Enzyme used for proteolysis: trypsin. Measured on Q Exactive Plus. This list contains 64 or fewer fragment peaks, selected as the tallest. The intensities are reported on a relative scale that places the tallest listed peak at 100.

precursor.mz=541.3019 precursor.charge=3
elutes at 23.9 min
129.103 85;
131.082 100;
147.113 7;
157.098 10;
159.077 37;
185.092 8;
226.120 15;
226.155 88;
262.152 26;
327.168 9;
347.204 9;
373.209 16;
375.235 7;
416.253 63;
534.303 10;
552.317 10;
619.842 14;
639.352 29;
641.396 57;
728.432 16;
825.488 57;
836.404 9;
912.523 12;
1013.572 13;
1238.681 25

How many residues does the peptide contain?
Number of residues: 16.

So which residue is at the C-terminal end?
K, that is, lysine.

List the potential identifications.
SAPKPQTSPSPKPATK 0.99

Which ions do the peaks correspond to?
129.103 (y1-H2O), 131.082 (a2), 147.113 (y1), 157.098 (int SP-CO), 159.077 (b2), 185.092 (int SP), 226.120 (int PQ), 226.155 (int PK), 327.168 (int PQT), 416.253 (y4), 552.317 (int PKPQT), 619.842 (y12++), 639.352 (int PKPQTS), 641.396 (y6), 728.432 (y7), 825.488 (y8), 912.523 (y9), 1013.572 (y10), 1238.681 (y12)

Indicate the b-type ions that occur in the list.
b2.

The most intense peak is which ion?
What appears at m/z 131.082 is a2, namely the first 2 residues (SA), charge 1+, minus CO.